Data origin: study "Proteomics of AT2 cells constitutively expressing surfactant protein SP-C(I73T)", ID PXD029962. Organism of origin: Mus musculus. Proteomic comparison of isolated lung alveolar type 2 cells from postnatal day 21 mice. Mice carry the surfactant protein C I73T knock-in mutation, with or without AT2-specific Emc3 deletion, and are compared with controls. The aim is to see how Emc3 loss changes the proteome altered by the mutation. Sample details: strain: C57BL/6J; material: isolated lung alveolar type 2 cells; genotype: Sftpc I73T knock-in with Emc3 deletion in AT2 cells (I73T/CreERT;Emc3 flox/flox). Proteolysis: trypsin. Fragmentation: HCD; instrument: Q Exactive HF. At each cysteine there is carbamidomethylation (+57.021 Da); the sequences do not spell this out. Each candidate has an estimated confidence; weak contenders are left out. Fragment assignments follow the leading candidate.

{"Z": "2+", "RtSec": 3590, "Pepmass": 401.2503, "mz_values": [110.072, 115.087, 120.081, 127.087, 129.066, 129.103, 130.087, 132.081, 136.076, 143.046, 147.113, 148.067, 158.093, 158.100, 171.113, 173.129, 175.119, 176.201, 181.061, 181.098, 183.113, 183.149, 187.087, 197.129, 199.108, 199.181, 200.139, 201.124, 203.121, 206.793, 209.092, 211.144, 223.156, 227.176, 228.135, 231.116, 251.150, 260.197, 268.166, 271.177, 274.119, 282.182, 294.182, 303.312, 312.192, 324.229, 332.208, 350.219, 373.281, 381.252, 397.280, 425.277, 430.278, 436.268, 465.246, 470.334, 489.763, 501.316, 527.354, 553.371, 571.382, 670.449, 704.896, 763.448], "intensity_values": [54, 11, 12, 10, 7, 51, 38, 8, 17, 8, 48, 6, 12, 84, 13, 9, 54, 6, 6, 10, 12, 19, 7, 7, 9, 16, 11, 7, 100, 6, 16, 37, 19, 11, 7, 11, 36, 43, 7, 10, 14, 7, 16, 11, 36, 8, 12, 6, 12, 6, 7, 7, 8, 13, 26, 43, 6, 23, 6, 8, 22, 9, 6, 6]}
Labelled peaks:
| m/z | ion |
|---|---|
| 129.103 | y1-H2O |
| 130.087 | y1-NH3 |
| 147.113 | y1 |
| 203.121 | a2 |
| 231.116 | b2 |
| 260.197 | y2 |
| 294.182 | internal TPL-H2O |
| 312.192 | internal TPL |
| 324.229 | internal PLI |
| 373.281 | y3 |
| 425.277 | internal TPLI |
| 470.334 | y4 |
| 553.371 | y5-H2O |
| 571.382 | y5 |
| 670.449 | y6 |
Shortlist:
#1 MVTPLIK (firm, 99%)
Chemical formula: C37H68N8O9S; Error: +3.8 ppm; Bonds covered: 6 of 6; From protein: CDP-diacylglycerol--glycerol-3-phosphate 3-phosphatidyltransferase, mitochondrial (Pgs1, Q8BHF7); Location: 544-550; Measured neutral mass: 800.486 Da; Residues whose order the peaks leave open: none